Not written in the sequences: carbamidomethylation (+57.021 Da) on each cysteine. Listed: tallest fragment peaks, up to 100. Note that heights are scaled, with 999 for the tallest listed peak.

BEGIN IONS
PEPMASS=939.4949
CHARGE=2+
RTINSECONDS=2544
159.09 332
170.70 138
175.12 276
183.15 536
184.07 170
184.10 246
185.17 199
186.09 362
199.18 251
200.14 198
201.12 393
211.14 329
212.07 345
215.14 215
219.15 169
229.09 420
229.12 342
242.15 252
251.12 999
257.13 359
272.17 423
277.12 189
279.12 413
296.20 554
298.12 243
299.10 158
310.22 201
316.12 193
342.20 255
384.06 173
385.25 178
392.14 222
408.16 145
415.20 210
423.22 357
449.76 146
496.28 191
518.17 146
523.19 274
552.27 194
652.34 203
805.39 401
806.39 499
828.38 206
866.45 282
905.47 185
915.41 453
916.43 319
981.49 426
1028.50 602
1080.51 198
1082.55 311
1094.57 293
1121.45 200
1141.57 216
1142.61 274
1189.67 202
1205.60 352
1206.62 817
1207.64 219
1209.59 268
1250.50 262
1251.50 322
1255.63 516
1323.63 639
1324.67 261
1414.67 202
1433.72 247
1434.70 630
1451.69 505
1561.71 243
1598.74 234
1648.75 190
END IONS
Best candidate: LSIIQNDIDSFCLALR
Posterior probability: 0.99
Theoretical neutral mass: 1876.9717 Da
Observed mass: 1876.975 Da
Ions assigned:
ion	m/z
y1	175.12
b2	201.12
b3-H2O	296.20
y7	866.45
y8	981.49
b10-NH3	1082.55
y9	1094.57
y10	1209.59
y11	1323.63
y12	1451.69
Probable second peptide in the scan: MFEDVNILSFEEFEK (2+, m/z 938.94): b2 279.12, y3 423.22, b4 523.19, y4 552.27, y6 828.38, y7 915.41, y8 1028.50, y9 1141.57, y10 1255.63

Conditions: Sample conditions: organism: Plasmodium falciparum; strain: NF54; extract: streptavidin pull-down of biotinylated proteins; method: nanoLC-MS/MS Orbitrap Exploris 480 DDA positive mode. Digestion: trypsin. MS2 fragmentation method: HCD.